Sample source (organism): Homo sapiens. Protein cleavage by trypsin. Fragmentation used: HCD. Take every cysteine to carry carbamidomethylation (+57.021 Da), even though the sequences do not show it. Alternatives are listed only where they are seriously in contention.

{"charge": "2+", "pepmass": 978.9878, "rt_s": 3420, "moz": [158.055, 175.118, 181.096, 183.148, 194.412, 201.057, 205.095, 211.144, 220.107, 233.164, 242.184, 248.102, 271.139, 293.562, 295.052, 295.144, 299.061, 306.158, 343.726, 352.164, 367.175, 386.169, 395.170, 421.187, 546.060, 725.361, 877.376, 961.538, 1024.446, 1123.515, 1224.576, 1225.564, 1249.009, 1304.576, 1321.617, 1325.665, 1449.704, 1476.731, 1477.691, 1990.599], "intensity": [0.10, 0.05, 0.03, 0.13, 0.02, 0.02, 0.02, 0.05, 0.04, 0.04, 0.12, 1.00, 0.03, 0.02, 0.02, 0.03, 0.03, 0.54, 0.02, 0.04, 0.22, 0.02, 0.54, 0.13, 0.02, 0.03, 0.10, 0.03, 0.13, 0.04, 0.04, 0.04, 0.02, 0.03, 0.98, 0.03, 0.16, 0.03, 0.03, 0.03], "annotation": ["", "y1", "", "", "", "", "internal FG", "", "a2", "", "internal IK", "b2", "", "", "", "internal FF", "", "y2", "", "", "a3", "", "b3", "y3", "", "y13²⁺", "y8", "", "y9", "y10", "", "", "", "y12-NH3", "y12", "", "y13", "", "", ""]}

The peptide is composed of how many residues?
Peptide length = 17 residues.

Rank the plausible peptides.
(+43.01)-GFFIKPTVFGGVQDDMR [high, 99%]

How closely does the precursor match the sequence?
Calculated m/z 978.9855 implies an error of +2.4 ppm.

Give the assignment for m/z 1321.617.
Identity of m/z 1321.617: y12 - the last 12 residues (PTVFGGVQDDMR), charge 1+.

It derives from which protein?
Aldehyde dehydrogenase X, mitochondrial (ALDH1B1, P30837), residues 395 to 411.